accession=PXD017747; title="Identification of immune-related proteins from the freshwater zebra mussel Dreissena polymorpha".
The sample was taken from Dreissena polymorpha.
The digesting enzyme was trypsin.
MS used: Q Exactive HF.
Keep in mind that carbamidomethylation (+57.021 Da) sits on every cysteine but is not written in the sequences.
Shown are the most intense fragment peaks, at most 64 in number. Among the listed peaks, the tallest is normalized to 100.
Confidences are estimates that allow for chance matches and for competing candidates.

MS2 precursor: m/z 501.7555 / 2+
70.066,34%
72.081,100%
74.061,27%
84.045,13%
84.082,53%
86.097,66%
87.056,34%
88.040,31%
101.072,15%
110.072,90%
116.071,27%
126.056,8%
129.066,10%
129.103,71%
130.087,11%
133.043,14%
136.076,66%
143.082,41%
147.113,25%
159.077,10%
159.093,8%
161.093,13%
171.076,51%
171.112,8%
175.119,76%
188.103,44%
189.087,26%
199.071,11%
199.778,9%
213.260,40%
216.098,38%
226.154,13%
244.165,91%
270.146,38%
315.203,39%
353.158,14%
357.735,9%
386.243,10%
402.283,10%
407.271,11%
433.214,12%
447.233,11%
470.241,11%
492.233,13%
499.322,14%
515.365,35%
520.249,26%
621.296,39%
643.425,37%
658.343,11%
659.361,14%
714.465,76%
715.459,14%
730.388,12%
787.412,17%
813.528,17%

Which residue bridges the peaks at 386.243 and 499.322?
The separation is 113.079, consistent with leucine or isoleucine (L/I) at residue mass 113.084.

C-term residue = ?
Lysine [K].

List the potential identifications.
NTGACIAAPK [high]

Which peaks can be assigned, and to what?
P immonium at 70.066, T immonium at 74.061, K-NH3 immonium at 84.082, L/I immonium at 86.097, a1 at 87.056, y1-H2O at 129.103, y1-NH3 at 130.087, C(cam) immonium at 133.043, y1 at 147.113, a2 at 188.103, b2-NH3 at 199.071, b2 at 216.098, y2-H2O at 226.154, y2 at 244.165, y3 at 315.203, y4 at 386.243, y5 at 499.322, y6 at 659.361, y7 at 730.388, y8 at 787.412

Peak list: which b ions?
b2.

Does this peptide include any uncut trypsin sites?
Missed sites: 0.